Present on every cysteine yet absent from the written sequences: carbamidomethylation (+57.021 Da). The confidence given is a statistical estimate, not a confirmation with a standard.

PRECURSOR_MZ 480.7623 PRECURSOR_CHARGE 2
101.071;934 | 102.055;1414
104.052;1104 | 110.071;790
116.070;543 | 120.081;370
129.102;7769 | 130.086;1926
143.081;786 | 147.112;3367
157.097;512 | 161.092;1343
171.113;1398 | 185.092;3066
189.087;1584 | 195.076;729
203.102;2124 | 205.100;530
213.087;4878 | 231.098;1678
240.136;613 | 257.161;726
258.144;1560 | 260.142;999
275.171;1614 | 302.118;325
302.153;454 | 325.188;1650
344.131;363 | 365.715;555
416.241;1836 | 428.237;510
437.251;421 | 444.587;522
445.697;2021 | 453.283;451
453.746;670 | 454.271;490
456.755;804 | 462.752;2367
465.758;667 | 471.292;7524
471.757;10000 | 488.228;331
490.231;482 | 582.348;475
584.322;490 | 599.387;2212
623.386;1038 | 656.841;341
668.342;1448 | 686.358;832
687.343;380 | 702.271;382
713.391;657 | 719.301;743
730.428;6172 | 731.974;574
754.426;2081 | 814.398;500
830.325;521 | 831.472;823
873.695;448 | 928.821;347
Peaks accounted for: y1 147.112 | y2 275.171 | y4 471.292 | y5 599.387 | y6 730.428 | y6 2+ 365.715 | y7 831.472 | y7 2+ 416.241 | b2 231.098 | b4 490.231 | b6 686.358 | y1-H2O 129.102 | y1-NH3 130.086 | y2-H2O 257.161 | y2-NH3 258.144 | y4-H2O 453.283 | y4-NH3 454.271 | b2-H2O 213.087 | b3-H2O 344.131 | b6-H2O 668.342 | a1 102.055 | a2 203.102 | precursor-H2O 2+ 471.757 | int(MK) 260.142 | int(PVQ) 325.188 | immonium Q 101.071 | immonium M 104.052
Candidates, best first:
1. [+42.0106]-STMKPVQK | 0.99
Mods: acetylation on the N-terminus; Share of listed intensity explained: 68%; Backbone bonds with an ion: 6 of 7; Protein match: Endoplasmic reticulum chaperone BiP (HSPA5, P11021); Location: 337-344; Species: Homo sapiens; Order not fixed by the main ion series: P5-V6

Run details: This sample is of Homo sapiens origin. The proteins were cleaved with trypsin. The experiment used HCD for fragmentation.